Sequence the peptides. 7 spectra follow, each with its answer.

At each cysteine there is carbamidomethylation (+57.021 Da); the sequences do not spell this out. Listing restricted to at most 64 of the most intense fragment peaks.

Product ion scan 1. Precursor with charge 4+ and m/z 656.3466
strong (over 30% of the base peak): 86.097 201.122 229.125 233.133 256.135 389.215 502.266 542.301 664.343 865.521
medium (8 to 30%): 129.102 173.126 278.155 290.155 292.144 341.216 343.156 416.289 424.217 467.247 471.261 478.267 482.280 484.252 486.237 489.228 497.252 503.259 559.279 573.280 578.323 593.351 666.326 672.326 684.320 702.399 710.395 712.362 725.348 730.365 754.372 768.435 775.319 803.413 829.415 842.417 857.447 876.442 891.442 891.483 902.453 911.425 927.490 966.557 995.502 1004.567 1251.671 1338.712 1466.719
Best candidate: VEVPGTFVGPSTLSPGMTPLLAAQPR
Reliability: highly likely
Formula: C118H192N30O35S; Cleavages seen: 7 of 25; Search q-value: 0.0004
Explained peaks: 471.261 = y4, 542.301 = y5, 865.521 = y8, 966.557 = y9, 1251.671 = y12, 1338.712 = y13, 730.365 = b7, 712.362 = b7-H2O, 201.122 = a2, 343.156 = int(GPST), 559.279 = int(PGTFVG), 86.097 = L/I immonium

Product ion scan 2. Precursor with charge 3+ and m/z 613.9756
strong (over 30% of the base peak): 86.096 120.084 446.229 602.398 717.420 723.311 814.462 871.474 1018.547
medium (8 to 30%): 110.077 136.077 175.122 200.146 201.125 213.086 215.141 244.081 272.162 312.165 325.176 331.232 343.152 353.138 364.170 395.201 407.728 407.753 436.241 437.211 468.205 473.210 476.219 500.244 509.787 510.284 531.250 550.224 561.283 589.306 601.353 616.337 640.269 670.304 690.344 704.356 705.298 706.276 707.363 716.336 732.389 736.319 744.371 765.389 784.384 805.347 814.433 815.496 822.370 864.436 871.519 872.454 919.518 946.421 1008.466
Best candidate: LYNTCAVFGPDGTLLAK
Reliability: highly likely
Formula: C83H130N20O25S; Cleavages seen: 7 of 16; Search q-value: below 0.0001
Explained peaks: 331.232 = y3, 602.398 = y6, 717.420 = y7, 814.462 = y8, 407.728 = y8^2+, 871.474 = y9, 436.241 = y9^2+, 1018.547 = y10, 509.787 = y10^2+, 723.311 = b6, 822.370 = b7, 201.125 = y2-NH3, 705.298 = b6-H2O, 706.276 = b6-NH3, 805.347 = b7-NH3, 1008.466 = b9-H2O, 213.086 = int(PD), 86.096 = L/I immonium, 120.084 = F immonium, 136.077 = Y immonium

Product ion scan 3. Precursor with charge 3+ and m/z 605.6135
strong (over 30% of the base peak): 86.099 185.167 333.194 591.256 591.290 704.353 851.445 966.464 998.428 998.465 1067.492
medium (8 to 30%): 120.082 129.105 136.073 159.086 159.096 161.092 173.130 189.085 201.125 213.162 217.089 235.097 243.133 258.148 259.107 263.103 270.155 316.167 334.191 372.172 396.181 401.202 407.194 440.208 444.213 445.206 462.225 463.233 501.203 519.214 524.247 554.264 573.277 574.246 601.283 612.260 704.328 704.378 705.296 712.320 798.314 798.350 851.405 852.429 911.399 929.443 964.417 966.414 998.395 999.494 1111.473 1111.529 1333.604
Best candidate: TSSGLGGSTTDFLEEWK
Reliability: highly likely
Formula: C79H119N19O30; Cleavages seen: 7 of 16; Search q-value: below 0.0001
Explained peaks: 333.194 = y2, 462.225 = y3, 704.353 = y5, 851.445 = y6, 966.464 = y7, 1067.492 = y8, 189.085 = b2, 964.417 = b11, 1111.473 = b12, 316.167 = y2-NH3, 444.213 = y3-H2O, 445.206 = y3-NH3, 573.277 = y4-H2O, 574.246 = y4-NH3, 161.092 = a2, 372.172 = int(LEE), 86.099 = L/I immonium, 120.082 = F immonium

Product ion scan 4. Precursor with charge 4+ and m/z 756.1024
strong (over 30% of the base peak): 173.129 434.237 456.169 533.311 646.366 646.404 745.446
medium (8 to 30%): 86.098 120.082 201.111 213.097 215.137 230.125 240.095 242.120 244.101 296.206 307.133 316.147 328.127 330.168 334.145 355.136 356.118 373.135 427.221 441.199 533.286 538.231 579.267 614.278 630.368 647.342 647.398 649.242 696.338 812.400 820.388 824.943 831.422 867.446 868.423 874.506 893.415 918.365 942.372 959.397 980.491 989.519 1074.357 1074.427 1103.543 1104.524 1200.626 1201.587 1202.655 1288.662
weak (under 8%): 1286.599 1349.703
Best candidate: SLEQEDQEDITAFDLSPDNEVLVTASR
Reliability: highly likely
Formula: C127H201N33O52; Cleavages seen: 9 of 26; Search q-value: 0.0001
Explained peaks: 434.237 = y4, 533.311 = y5, 745.446 = y7, 874.506 = y8, 1200.626 = y11, 867.446 = y16^2+, 330.168 = b3, 959.397 = b8, 1074.427 = b9, 441.199 = b4-NH3, 942.372 = b8-NH3, 173.129 = a2, 373.135 = int(QED), 86.098 = L/I immonium, 120.082 = F immonium

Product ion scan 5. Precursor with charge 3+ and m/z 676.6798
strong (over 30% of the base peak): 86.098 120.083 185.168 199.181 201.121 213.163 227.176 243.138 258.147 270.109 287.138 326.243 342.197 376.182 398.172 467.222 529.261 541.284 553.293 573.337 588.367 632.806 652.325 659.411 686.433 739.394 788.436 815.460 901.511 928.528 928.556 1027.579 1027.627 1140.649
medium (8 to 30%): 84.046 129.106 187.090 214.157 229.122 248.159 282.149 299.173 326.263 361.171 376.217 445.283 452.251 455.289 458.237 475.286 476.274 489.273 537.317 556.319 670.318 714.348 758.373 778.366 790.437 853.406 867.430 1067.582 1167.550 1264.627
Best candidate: EGLGQGQSLEQLEALVQTK
Reliability: highly likely
Formula: C86H146N24O32; Cleavages seen: 7 of 18; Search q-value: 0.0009
Explained peaks: 248.159 = y2, 376.217 = y3, 475.286 = y4, 588.367 = y5, 659.411 = y6, 788.436 = y7, 670.318 = b7, 467.222 = b5-H2O, 853.406 = b9-NH3, 86.098 = L/I immonium

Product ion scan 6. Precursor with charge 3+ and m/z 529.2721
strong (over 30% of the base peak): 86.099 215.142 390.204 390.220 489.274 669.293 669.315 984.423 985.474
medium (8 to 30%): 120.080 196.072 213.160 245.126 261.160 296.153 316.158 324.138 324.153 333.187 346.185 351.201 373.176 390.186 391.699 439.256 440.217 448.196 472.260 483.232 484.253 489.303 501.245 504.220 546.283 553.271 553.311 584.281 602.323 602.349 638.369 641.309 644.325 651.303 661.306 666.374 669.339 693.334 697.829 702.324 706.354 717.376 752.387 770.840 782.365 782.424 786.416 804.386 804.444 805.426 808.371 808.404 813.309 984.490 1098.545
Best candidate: HWPTFISDIVGASR
Reliability: almost certain
Formula: C73H108N20O20; Cleavages seen: 9 of 13; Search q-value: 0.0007
Explained peaks: 333.187 = y3, 390.204 = y4, 489.274 = y5, 602.349 = y6, 717.376 = y7, 324.138 = b2, 669.315 = b5, 391.699 = b6^2+, 706.354 = b13^2+, 245.126 = y2-NH3, 316.158 = y3-NH3, 373.176 = y4-NH3, 472.260 = y5-NH3, 786.416 = y8-H2O, 651.303 = b5-H2O, 296.153 = a2, 86.099 = L/I immonium, 120.080 = F immonium

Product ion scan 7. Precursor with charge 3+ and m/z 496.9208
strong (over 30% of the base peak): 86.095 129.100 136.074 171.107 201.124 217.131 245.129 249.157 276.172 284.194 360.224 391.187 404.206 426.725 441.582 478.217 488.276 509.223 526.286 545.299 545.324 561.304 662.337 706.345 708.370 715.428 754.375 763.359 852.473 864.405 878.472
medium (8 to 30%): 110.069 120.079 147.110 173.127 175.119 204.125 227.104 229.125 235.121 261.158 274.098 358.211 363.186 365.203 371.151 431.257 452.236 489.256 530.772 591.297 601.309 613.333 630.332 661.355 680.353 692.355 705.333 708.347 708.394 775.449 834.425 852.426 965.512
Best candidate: TVLDPVTGDLSDTR
Reliability: almost certain
Formula: C62H105N17O25; Cleavages seen: 10 of 13; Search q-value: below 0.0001
Explained peaks: 175.119 = y1, 276.172 = y2, 391.187 = y3, 478.217 = y4, 706.345 = y6, 763.359 = y7, 864.405 = y8, 530.772 = y10^2+, 201.124 = b2, 526.286 = b5, 708.394 = b7-H2O, 173.127 = a2, 86.095 = L/I immonium

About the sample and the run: The sample comes from Homo sapiens. Proteins were cut into peptides with trypsin. Acquisition was done on TripleTOF 5600.